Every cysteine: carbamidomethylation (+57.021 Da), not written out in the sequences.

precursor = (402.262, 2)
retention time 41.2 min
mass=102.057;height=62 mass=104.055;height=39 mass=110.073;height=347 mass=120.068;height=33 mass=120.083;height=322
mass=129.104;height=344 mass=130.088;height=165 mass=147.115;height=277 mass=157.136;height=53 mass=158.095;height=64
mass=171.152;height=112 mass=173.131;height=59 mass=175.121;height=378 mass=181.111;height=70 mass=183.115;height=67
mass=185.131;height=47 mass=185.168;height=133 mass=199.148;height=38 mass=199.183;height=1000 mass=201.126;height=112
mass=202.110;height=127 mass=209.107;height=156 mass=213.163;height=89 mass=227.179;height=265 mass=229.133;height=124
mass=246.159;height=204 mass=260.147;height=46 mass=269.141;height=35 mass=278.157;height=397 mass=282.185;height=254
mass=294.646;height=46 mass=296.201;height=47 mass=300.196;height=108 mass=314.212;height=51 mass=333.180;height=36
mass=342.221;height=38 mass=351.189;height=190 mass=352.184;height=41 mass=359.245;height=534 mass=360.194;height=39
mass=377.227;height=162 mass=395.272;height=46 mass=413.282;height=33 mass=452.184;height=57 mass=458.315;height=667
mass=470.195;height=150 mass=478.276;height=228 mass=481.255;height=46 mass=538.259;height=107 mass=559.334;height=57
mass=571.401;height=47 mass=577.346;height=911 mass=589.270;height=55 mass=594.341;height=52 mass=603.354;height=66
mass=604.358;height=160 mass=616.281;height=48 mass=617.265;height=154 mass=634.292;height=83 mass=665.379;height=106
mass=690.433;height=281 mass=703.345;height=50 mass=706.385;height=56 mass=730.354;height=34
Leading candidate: IIVTVMK, confident
Calculated mass: 802.4986 Da
Matched intensity: 46%
Cleavages seen: 6 of 6
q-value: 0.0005
Neutral mass: 802.509 Da
Order taken from the database: none
Peaks accounted for:
| m/z | ion |
|---|---|
| 147.115 | y1 +K |
| 278.157 | y2 +M |
| 377.227 | y3 +V |
| 478.276 | y4 +T |
| 577.346 | y5 +V |
| 690.433 | y6 +I |
| 227.179 | b2 +II |
| 129.104 | y1-H2O |
| 130.088 | y1-NH3 |
| 260.147 | y2-H2O |
| 559.334 | y5-H2O |
| 199.183 | a2 |
| 282.185 | VTV-H2O internal |
| 296.201 | IVT-H2O internal |
| 300.196 | VTV internal |
| 314.212 | IVT internal |
| 413.282 | IVTV internal |
| 104.055 | immonium M |
Probable co-eluting peptide: QDKDFIVIAR, 3+, precursor 402.23. Ions: y1 175.121, y2 246.159, y3 359.245, y4 458.315, y5 571.401, b5 634.292

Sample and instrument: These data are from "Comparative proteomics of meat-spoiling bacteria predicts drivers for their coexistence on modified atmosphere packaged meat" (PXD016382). Recorded for this sample: material: bacterial cells; medium: meat simulation medium; time: exponential growth phase. The proteins were cleaved with trypsin. Instrument: Q Exactive HF-X; fragmentation: HCD.